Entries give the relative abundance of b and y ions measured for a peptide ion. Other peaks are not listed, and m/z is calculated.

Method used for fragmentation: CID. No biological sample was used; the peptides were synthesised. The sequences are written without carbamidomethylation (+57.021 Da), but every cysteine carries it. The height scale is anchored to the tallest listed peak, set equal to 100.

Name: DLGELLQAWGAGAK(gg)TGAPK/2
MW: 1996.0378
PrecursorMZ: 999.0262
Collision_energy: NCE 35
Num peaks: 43
315.20 1 y3
372.22 6 y4
415.18 6 b4
457.76 1 y9^2
473.27 13 y5
486.27 1 y10^2
528.27 10 b5
579.31 2 y11^2
614.83 3 y12^2
641.35 11 b6
678.85 5 y13^2
715.41 13 y6
735.40 10 y14^2
762.89 6 b14^2
769.41 10 b7
786.45 16 y7
791.94 11 y15^2
813.42 5 b15^2
840.45 27 b8
841.93 9 b16^2
843.47 45 y8
856.46 7 y16^2
877.45 8 b17^2
884.97 16 y17^2
914.51 29 y9
925.97 10 b18^2
941.51 28 y18^2
971.53 100 y10
1026.53 21 b9
1083.55 9 b10
1154.58 13 b11
1157.61 64 y11
1211.61 8 b12
1228.64 47 y12
1282.64 6 b13
1356.70 32 y13
1469.79 12 y14
1524.78 7 b14
1582.87 3 y15
1625.83 3 b15
1682.85 1 b16
1753.89 15 b17
1850.94 1 b18

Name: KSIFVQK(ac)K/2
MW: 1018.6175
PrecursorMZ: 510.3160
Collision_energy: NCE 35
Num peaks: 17
147.11 1 y1
216.13 4 b2
317.22 10 y2
329.22 5 b3
346.21 1 y5^2
402.75 2 y6^2
437.26 1 b7^2
445.28 12 y3
446.27 3 y7^2
476.29 7 b4
544.35 20 y4
575.36 9 b5
691.41 39 y5
703.41 5 b6
804.50 33 y6
873.52 19 b7
891.53 100 y7

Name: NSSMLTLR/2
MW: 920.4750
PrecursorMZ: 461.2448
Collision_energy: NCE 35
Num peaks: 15
175.12 6 y1
202.08 38 b2
288.20 11 y2
289.11 8 b3
360.71 2 y6^2
389.25 35 y3
404.22 6 y7^2
420.15 10 b4
502.33 44 y4
533.24 15 b5
633.38 41 y5
634.29 23 b6
720.41 100 y6
747.37 2 b7
807.44 3 y7

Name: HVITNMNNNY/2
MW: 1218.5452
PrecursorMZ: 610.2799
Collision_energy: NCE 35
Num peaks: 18
182.08 5 y1
237.13 7 b2
296.12 12 y2
350.22 36 b3
410.17 12 y3
451.27 16 b4
462.72 10 b8^2
519.74 100 b9^2
524.21 29 y4
565.31 21 b5
655.25 12 y5
696.35 52 b6
769.29 12 y6
810.39 26 b7
870.34 22 y7
924.44 33 b8
983.43 2 y8
1038.48 17 b9

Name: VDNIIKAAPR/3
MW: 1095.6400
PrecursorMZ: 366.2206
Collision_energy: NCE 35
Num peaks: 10
215.10 4 b2
272.17 8 y2
328.22 4 y6^2
343.21 2 y3
384.76 3 y7^2
414.25 6 y4
442.23 26 b4
499.29 100 y9^2
542.34 2 y5
555.31 1 b5

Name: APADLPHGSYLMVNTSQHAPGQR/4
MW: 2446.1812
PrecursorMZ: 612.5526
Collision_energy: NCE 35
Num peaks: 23
351.68 12 b7^2
457.25 29 y4
491.25 12 y9^2
505.24 12 b10^2
528.29 12 y5
548.27 24 y10^2
561.78 12 b11^2
597.80 24 y11^2
627.30 12 b12^2
628.30 24 y17^3
640.64 12 b18^3
660.66 41 y18^3
663.32 53 y12^2
664.32 18 b19^3
665.35 12 y6
698.35 53 y19^3
719.86 29 y13^2
736.69 76 y20^3
793.41 100 y7
801.40 18 y14^2
844.91 12 y15^2
873.42 71 y16^2
990.48 12 y18^2

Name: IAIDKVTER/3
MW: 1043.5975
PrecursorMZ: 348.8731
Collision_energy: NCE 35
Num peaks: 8
185.13 11 b2
252.64 1 y4^2
316.69 2 y5^2
374.20 5 y6^2
405.21 2 y3
430.75 100 y7^2
466.26 64 y8^2
504.28 1 y4

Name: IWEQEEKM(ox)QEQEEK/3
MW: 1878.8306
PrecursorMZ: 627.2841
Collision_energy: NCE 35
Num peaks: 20
276.16 2 y2
300.17 15 b2
429.21 3 b3
469.20 1 y7^2
533.26 7 y4
545.75 1 b8^2
557.27 1 b4
597.77 4 y9^2
609.78 4 b9^2
662.30 6 y5
674.30 3 b10^2
686.31 3 b5
726.32 14 y11^2
738.33 1 b11^2
790.84 100 y12^2
802.85 4 b12^2
815.36 2 b6
867.37 3 b13^2
883.88 31 y13^2
937.39 1 y7

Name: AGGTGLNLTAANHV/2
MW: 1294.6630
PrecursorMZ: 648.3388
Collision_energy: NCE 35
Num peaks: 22
255.15 4 y2
287.14 2 b4
344.16 2 b5
369.19 6 y3
440.23 17 y4
457.24 5 b6
505.27 2 y10^2
511.26 24 y5
555.80 9 y11^2
571.28 6 b7
584.31 11 y12^2
589.80 100 b13^2
612.31 43 y6
684.37 6 b8
725.39 18 y7
785.42 4 b9
839.44 39 y8
856.45 5 b10
927.49 3 b11
952.52 8 y9
1009.54 14 y10
1041.53 6 b12

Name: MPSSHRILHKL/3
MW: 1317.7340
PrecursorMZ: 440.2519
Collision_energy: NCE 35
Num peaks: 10
229.10 1 b2
260.20 2 y2
390.27 10 y6^2
397.26 43 y3
403.16 5 b4
405.21 1 b7^2
502.31 3 y8^2
530.28 5 b9^2
545.83 21 y9^2
594.33 100 b10^2